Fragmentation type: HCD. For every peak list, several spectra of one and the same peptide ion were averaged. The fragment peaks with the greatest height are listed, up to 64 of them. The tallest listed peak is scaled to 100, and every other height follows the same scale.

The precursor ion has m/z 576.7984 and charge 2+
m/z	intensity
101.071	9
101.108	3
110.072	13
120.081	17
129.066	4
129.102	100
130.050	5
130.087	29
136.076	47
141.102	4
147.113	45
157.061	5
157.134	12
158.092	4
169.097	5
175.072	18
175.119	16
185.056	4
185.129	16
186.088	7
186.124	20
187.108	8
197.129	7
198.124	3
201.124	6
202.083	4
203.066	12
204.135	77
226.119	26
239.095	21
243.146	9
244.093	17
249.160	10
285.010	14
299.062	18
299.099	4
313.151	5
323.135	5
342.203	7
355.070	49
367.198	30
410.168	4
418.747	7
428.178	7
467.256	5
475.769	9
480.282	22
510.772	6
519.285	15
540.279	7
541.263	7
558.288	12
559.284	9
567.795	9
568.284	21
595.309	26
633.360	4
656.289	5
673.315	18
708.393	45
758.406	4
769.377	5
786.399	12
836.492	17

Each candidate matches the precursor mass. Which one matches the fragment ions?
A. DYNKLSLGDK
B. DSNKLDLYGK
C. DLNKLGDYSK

B. The b and y ion matches total 2 for A, 14 for B and 2 for C.

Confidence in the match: confident, 99%
Identified fragments:
  101.108 Imm-K
  129.102 y1-H2O
  130.087 y1-NH3
  136.076 Imm-Y
  147.113 y1
  175.072 a2
  185.056 b2-H2O
  186.124 y2-H2O
  187.108 y2-NH3
  202.083 internal-SN
  203.066 b2
  204.135 y2
  243.146 internal-NK
  299.099 b3-H2O
  342.203 internal-LDL
  367.198 y3
  418.747 y7++
  428.178 b4-NH3
  467.256 y8-NH3++
  475.769 y8++
  480.282 y4
  510.772 y9-NH3++
  519.285 y9++
  540.279 b5-H2O
  541.263 b5-NH3
  558.288 b5
  567.795 p-H2O++
  568.284 p-NH3++
  595.309 y5
  656.289 b6-NH3
  673.315 b6
  708.393 y6
  758.406 a7
  769.377 b7-NH3
  786.399 b7
  836.492 y7